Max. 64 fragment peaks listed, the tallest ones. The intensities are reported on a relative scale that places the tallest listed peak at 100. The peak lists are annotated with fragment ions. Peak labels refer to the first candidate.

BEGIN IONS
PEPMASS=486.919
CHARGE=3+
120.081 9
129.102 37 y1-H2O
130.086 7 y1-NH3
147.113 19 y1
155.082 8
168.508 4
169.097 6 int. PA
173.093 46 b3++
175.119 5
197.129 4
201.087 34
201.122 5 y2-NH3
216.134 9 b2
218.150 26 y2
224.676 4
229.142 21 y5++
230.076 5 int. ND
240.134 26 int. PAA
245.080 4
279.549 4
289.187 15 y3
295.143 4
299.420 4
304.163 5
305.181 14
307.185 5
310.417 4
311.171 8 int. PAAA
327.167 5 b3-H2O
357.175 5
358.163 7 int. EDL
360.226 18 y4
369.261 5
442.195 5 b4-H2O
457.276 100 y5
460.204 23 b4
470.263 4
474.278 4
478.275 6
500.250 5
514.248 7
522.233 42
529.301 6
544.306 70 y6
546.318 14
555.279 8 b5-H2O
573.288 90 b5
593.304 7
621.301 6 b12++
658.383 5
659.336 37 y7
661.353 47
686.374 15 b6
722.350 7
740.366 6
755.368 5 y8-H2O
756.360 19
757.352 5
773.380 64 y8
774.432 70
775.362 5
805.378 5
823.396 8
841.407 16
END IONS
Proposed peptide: SKEDLINDSPAAAK
Conf.: 99%
Other possibilities: -
PTMs: none
Monoisotopic mass: 1457.7362 Da
Explained intensity: 62%
From protein: O-acyltransferase (LOC113506955, A0A7E5WZI0)
Position in protein: 229-242
Taxon: Trichoplusia ni
Neutral mass: 1457.735 Da
Residues whose order the peaks leave open: S1-K2

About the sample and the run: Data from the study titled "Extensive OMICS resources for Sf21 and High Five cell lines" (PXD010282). The study covers Spodoptera frugiperda and Trichoplusia ni. Conditions of this sample: strain: High Five; material: cells; extract: tryptic peptides, high pH reversed-phase prefractionated; method: MaxQuant Andromeda peak list, HCD FTMS. The sample was digested using trypsin. Fragment m/z values are singly charged equivalents where a charge could be assigned, and as recorded otherwise.